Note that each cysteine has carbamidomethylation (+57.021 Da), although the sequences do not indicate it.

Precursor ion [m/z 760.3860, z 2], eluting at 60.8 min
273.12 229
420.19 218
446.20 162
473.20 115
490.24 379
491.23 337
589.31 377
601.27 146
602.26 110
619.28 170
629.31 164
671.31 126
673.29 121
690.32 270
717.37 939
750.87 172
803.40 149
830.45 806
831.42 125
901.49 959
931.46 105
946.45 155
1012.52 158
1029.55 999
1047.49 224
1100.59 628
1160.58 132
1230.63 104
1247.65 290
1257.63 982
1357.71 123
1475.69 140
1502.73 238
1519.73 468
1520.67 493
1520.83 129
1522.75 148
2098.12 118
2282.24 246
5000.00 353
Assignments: 490.24 y3 +WER, 589.31 y4 +V, 717.37 y5 +Q, 830.45 y6 +I, 901.49 y7 +A, 1029.55 y8 +Q, 1100.59 y9 +A, 1247.65 y10 +F, 273.12 b3 +SGQ, 420.19 b4 +F, 491.23 b5 +A, 619.28 b6 +Q, 690.32 b7 +A, 803.40 b8 +I, 931.46 b9 +Q, 1230.63 y10-NH3, 1357.71 y11-H2O, 602.26 b6-NH3, 673.29 b7-NH3, 1012.52 b10-H2O
Possible peptides:
1. SGQFAQAIQVWER (prob. 0.99)
Modified residues: none | Theoretical neutral mass: 1518.7579 Da | Intensity explained: 61% | Order taken from the database: S1-Q3, W11-R13

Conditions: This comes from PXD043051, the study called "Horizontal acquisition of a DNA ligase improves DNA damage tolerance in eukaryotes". Taxon: Adineta vaga. Sample conditions: material: whole animal soluble protein extract. Peptides were produced with trypsin as the protease. MS/MS acquired on timsTOF Pro.